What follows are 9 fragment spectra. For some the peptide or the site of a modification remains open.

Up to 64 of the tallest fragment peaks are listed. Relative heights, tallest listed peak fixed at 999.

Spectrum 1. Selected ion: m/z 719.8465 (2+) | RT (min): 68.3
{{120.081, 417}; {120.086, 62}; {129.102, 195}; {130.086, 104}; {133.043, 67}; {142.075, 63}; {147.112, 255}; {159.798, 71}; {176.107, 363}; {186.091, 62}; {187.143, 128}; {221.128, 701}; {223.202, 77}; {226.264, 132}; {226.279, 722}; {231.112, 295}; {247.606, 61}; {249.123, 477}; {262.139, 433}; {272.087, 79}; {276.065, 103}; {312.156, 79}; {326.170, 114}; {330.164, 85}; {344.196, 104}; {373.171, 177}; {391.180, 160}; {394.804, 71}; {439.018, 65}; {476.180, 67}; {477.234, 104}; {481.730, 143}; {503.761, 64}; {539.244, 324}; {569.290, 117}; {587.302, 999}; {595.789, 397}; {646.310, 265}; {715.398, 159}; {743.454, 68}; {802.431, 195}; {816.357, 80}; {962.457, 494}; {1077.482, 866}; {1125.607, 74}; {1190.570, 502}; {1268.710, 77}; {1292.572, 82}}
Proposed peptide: FTIDC(cam)SKPVEDK
Assignment confidence: 99%
Other candidates: none found
Identified fragments:
Imm-F 120.081
y1-H2O 129.102
y1-NH3 130.086
Imm-C(cam) 133.043
y1 147.112
a2 221.128
b2-H2O 231.112
b2 249.123
y2 262.139
internal DC(cam) 276.065
internal TID-H2O 312.156
internal PVE 326.170
internal TID 330.164
b3-H2O 344.196
y3-H2O 373.171
y3 391.180
internal IDC(cam)S 476.180
b4 477.234
y8(2+) 481.730
y9(2+) 539.244
y5-H2O 569.290
y5 587.302
y10(2+) 595.789
y11(2+) 646.310
y6 715.398
y7 802.431
y8 962.457
y9 1077.482
y10 1190.570
b11 1292.572

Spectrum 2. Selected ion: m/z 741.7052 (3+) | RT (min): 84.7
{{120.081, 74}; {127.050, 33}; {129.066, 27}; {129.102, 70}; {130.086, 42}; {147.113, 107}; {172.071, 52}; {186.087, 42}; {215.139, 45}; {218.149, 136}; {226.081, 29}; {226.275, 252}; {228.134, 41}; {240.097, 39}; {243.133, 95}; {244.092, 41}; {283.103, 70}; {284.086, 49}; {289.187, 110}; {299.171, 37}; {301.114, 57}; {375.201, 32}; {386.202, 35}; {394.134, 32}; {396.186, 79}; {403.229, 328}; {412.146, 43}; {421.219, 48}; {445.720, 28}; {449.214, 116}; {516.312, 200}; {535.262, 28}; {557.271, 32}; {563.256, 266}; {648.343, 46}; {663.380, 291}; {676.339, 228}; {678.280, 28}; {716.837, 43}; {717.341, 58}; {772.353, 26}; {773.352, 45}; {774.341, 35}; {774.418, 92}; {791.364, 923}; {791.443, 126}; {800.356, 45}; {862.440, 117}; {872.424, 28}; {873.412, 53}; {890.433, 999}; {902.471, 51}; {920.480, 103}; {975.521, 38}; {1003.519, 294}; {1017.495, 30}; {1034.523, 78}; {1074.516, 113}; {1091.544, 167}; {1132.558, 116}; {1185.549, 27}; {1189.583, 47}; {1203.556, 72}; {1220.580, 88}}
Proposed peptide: QVAGSPADAEKVYDAAM(ox)AAAAAK isolated at M+1
Assignment confidence: 65%
Other candidates: none found
Identified fragments:
y1-H2O 129.102
y1-NH3 130.086
y1 147.113
y2 218.149
b2 228.134
y3 289.187
b3 299.171
y18(2+) 890.433

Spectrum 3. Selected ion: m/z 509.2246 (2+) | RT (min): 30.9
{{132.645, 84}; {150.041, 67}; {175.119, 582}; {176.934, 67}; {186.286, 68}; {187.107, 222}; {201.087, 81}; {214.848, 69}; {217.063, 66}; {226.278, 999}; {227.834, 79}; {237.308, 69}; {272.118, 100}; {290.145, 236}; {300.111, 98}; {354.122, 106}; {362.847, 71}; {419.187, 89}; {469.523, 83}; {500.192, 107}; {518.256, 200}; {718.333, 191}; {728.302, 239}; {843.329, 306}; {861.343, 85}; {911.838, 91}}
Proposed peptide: C(pyrocam)RAEVEDR
Assignment confidence: 75%
Other candidates: none found
Identified fragments:
y1 175.119
internal AE 201.087
a2 272.118
y2 290.145
b2 300.111
b3-NH3 354.122
y3 419.187
b4 500.192
y4 518.256
y6 718.333
b6 728.302
b7 843.329

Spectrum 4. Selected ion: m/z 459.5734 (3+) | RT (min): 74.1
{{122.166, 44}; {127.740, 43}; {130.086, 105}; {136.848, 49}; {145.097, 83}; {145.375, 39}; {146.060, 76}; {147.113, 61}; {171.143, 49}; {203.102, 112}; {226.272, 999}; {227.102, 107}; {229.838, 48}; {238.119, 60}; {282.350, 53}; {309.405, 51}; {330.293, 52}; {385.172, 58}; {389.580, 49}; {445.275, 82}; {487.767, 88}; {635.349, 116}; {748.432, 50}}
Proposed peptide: ATTEPEIW(kyn)NAIK
Assignment confidence: 40%
Other candidates: none found
Identified fragments:
y1-NH3 130.086
a2 145.097
y1 147.113
b4-H2O 385.172
y4 445.275
y8(2+) 487.767
y5 635.349
y6 748.432

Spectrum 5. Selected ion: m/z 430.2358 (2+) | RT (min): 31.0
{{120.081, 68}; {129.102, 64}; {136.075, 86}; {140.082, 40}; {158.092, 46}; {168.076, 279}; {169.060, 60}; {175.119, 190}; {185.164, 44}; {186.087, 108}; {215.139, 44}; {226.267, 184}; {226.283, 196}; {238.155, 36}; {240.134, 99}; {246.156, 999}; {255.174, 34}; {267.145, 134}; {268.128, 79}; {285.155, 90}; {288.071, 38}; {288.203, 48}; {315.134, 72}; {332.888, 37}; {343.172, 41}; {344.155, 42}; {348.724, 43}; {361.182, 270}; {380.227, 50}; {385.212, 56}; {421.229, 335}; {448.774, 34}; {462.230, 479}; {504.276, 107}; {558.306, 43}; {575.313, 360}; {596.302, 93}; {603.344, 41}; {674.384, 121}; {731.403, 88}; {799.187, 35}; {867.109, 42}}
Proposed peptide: QGVLTN(deam)AR
Assignment confidence: 99%
Other candidates: none found
Identified fragments:
a2 158.092
b2-H2O 168.076
b2-NH3 169.060
y1 175.119
b2 186.087
internal LT 215.139
y2 246.156
b3-H2O 267.145
b3-NH3 268.128
b3 285.155
y3-H2O 343.172
y3-NH3 344.155
y3 361.182
b4-H2O 380.227
parent-H2O(2+) 421.229
y4 462.230
y5 575.313
b6-H2O 596.302
y6 674.384
y7 731.403

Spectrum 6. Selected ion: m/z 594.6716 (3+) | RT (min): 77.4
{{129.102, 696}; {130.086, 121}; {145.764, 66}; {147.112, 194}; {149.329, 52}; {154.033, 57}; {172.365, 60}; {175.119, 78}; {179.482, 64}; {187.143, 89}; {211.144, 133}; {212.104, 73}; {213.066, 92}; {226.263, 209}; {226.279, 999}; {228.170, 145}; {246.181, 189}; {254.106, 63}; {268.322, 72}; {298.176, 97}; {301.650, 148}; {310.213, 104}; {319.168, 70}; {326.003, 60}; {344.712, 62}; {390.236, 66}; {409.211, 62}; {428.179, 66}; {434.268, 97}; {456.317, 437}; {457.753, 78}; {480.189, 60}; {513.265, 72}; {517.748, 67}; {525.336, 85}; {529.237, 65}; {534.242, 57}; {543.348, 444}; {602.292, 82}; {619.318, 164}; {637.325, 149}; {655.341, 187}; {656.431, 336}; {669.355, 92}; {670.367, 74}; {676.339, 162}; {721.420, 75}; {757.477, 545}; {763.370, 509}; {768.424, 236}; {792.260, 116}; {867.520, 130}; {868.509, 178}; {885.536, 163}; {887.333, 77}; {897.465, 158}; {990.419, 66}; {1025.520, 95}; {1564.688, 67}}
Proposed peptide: VKGPN(deam)GTLEQTLSPLVK
Assignment confidence: 90%
Other candidates: none found
Identified fragments:
y1-H2O 129.102
y1-NH3 130.086
y1 147.112
b2-NH3 211.144
b2 228.170
y2 246.181
internal LSP 298.176
internal PLV 310.213
b7-H2O(2+) 319.168
y8-H2O(2+) 434.268
y4 456.317
b10(2+) 513.265
y5-H2O 525.336
y5 543.348
b7-H2O 637.325
b7 655.341
y6 656.431
y7 757.477
b8 768.424
y8-H2O 867.520
y8-NH3 868.509
y8 885.536
b9 897.465
b10 1025.520

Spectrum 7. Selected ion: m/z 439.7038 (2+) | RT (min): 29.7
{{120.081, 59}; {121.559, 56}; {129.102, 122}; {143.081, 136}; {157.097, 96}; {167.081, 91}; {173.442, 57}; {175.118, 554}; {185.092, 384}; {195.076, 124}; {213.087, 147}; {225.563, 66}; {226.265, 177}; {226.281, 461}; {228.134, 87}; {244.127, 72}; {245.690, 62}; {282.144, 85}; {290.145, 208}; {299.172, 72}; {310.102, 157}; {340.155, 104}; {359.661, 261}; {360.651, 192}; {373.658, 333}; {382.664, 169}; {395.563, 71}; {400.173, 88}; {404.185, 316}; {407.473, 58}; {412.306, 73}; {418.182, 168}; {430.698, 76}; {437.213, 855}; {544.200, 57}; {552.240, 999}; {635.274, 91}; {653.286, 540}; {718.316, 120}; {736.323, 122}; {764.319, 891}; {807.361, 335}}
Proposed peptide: AAT(-h2o)TDFDR
Assignment confidence: 85%
Other candidates: AATT(-h2o)DFDR (5%)
The site of the modification is ambiguous.
Identified fragments, assuming the first:
Imm-F 120.081
b2 143.081
internal T(-h2o)T-CO 157.097
internal T(-h2o)T-H2O 167.081
y1 175.118
internal T(-h2o)T 185.092
y2 290.145
y6-H2O(2+) 359.661
y7(2+) 404.185
parent-H2O(2+) 430.698
y3 437.213
y4 552.240
y5-H2O 635.274
y5 653.286
y6-H2O 718.316
y6 736.323
y7 807.361

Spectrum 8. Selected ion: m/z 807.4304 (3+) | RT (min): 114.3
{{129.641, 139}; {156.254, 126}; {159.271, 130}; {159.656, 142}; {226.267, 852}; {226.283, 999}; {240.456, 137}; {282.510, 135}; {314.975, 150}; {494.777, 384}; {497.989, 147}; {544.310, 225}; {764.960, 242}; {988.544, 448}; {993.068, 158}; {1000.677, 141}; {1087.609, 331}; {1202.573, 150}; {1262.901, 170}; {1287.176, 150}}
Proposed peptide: TM(ox)EGLGTTVDVVLVNGKLKEGDK isolated at M+1
Assignment confidence: 60%
Other candidates: none found
Identified fragments:
y9(2+) 494.777
y10(2+) 544.310
y9 988.544
y19(2+) 993.068
y10 1087.609

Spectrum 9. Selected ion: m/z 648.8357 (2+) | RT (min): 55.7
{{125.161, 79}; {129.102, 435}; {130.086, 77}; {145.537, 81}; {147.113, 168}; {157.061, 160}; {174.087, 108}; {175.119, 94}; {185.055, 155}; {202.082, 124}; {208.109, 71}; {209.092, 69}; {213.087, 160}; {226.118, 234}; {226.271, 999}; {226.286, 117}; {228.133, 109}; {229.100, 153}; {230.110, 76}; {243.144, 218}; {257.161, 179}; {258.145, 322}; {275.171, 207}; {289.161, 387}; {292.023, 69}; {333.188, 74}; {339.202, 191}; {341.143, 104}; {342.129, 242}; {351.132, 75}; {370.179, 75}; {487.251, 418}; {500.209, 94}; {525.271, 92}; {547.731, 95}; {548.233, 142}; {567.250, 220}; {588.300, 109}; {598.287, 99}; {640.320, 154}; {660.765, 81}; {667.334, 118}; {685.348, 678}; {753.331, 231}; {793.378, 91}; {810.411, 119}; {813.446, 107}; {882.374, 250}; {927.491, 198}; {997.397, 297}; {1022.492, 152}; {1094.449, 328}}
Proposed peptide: C(pyrocam)ILNKPTPDQK
Assignment confidence: 70%
Other candidates: none found
Identified fragments:
y1-H2O 129.102
y1-NH3 130.086
y1 147.113
a2 229.100
y2-H2O 257.161
y2-NH3 258.145
y2 275.171
internal PDQ 341.143
b3 370.179
y4 487.251
y5 588.300
parent-NH3(2+) 640.320
y6-H2O 667.334
y6 685.348
b7 810.411
y7 813.446
y8 927.491
b9 1022.492

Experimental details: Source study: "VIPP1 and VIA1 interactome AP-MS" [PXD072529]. The study's record names Synechocystis sp. PCC 6803 and Chlamydomonas reinhardtii. Digitonin lysis, anti-VIPP1 (Protein A Dynabeads) or anti-FLAG M2 immunoprecipitation, SDS-PAGE, in-gel reduction, alkylation and trypsin digestion; nano-LC C18 with Orbitrap Exploris 480 FAIMS DDA or Orbitrap Astral DIA. Sample conditions: extract: co-immunoprecipitation eluate, in-gel trypsin digest. Cleavage enzyme: trypsin. These are HCD spectra.